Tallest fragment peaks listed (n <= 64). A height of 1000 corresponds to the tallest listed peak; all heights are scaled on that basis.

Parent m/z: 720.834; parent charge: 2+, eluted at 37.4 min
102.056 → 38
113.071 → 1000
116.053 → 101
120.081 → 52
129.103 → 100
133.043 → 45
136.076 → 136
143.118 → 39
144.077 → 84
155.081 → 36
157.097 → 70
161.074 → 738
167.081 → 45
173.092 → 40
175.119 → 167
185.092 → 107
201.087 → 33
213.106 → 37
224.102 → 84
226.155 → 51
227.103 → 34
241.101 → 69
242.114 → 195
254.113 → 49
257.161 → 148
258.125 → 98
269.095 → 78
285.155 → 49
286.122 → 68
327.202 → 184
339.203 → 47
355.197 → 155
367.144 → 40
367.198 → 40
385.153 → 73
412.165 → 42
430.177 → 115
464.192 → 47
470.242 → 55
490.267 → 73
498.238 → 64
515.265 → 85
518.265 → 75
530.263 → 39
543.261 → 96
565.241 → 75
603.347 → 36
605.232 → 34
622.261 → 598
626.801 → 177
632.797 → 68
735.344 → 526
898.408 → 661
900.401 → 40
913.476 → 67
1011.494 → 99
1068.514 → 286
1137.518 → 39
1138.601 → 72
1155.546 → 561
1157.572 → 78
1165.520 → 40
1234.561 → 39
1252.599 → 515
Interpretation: [Carbamidomethyl]-MPSGLYLGTC[Carbamidomethyl]ER
Probability correct: 75%
Lower-ranked matches: M[Carbamidomethyl]PSGLYLGTC[Carbamidomethyl]ER (15%)
Too few site-determining ions to place the modification firmly.
Precursor neutral mass: 1439.653 Da
Peak labels for the leading candidate:
175.119,y1
464.192,y3
565.241,y4
622.261,y5
735.344,y6
898.408,y7
1011.494,y8
1068.514,y9
1155.546,y10
1252.599,y11
626.801,y11 2+
286.122,b2
430.177,b4
543.261,b5
1137.518,b10
605.232,y5-NH3
412.165,b4-H2O
161.074,a1
258.125,a2
515.265,a5
157.097,int(PS-CO)
167.081,int(PS-H2O)
185.092,int(PS)
224.102,int(PSG-H2O)
242.114,int(PSG)
355.197,int(PSGL)
518.265,int(PSGLY)
102.056,imm. E
133.043,imm. C(cam)
136.076,imm. Y

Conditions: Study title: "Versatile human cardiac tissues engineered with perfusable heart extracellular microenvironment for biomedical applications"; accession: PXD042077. The sample was obtained from Sus scrofa domesticus. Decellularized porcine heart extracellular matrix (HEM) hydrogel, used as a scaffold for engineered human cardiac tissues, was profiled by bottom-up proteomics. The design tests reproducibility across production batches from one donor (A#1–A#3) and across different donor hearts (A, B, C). Enzyme: trypsin. Mass spectrometer: Q Exactive HF. Fragmentation method: HCD.